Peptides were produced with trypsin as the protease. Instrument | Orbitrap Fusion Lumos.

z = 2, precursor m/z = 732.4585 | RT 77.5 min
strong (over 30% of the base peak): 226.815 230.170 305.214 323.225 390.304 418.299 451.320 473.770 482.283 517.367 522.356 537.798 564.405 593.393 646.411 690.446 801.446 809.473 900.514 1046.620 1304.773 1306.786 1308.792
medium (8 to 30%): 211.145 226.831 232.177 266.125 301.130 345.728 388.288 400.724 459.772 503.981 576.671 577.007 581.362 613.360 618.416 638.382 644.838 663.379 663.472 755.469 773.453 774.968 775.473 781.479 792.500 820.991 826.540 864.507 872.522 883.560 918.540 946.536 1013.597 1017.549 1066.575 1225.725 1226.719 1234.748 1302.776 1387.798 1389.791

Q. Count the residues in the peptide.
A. Number of residues: 7.

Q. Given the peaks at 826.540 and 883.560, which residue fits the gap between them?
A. Peak-to-peak difference 57.020; matches glycine (G), residue mass 57.021.

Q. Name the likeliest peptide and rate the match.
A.
1. (tmtpro)-LYGYVLK(tmtpro), high, 99%

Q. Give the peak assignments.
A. {"tag ion": 305.214, "a1": 390.304, "b1": 418.299, "y1": 451.320, "y2": 564.405, "b2": 581.362, "b3": 638.382, "y3": 663.472, "a4": 773.453, "b4": 801.446, "y4": 826.540, "a5": 872.522, "y5": 883.560, "b5": 900.514, "b6": 1013.597, "y6": 1046.620}

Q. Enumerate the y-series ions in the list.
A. y1, y2, y3, y4, y5 and y6.

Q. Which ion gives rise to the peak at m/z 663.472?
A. The peak at m/z 663.472 comes from y3, that is, the last 3 residues (VLK), charge 1+.

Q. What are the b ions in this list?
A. b1, b2, b3, b4, b5 and b6.

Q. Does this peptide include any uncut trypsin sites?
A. Zero missed sites.